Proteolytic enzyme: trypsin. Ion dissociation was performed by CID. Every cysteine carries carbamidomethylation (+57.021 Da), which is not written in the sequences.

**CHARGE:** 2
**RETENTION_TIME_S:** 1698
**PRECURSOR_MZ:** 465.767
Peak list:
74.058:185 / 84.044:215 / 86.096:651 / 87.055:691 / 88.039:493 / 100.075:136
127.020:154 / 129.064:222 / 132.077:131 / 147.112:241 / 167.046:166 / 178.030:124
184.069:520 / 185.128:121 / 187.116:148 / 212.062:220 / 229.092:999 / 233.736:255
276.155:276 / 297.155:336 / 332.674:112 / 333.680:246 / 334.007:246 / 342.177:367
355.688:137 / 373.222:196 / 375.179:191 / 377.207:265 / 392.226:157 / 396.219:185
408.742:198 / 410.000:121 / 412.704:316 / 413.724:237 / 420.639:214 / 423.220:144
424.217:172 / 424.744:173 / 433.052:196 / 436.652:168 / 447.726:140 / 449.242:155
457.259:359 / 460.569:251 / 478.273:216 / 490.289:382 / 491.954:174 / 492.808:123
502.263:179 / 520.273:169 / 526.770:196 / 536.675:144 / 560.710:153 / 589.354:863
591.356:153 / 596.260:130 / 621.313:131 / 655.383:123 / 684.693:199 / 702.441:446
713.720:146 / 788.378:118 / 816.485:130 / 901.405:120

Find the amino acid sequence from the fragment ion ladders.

With a charge of 2+, the precursor at m/z 465.767 amounts to 929.519 Da as a neutral molecule.

From a start of water plus a proton (19.018), the y ions read from the C-terminal end:
y1 147.112: +128.094 = K
y2 276.155: +129.043 = E
y3 377.207: +101.052 = T
y4 490.289: +113.082 = L/I
y5 589.354: +99.065 = V
y6 702.441: +113.087 = L/I
y7 816.485: +114.044 = N
Final y -> MH+: 114.04 = N

b-ion ladder, read starting at the N-terminus, from a single proton (1.007):
b2 229.092: +228.085 = possibly M + P, or N + N
b3 342.177: +113.085 = L/I
b 655.383: +313.206 = a gap that this step does not resolve
Subtracting water and the last b ion from MH+: 257.13 = possibly A + W, or E + K, or R + T

Calculated mass 929.518 Da; matched peptide NNIVITEK. The ladders do not distinguish L from I.

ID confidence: 99%
Ions assigned: 84.044 (imm(E-H2O)), 86.096 (imm(L/I)), 87.055 (a1), 147.112 (y1), 229.092 (b2), 276.155 (y2), 342.177 (b3), 377.207 (y3), 408.742 (y7^2+), 424.217 (b4-NH3), 457.259 (precursor-NH3^2+), 490.289 (y4), 589.354 (y5), 655.383 (b6), 702.441 (y6), 816.485 (y7)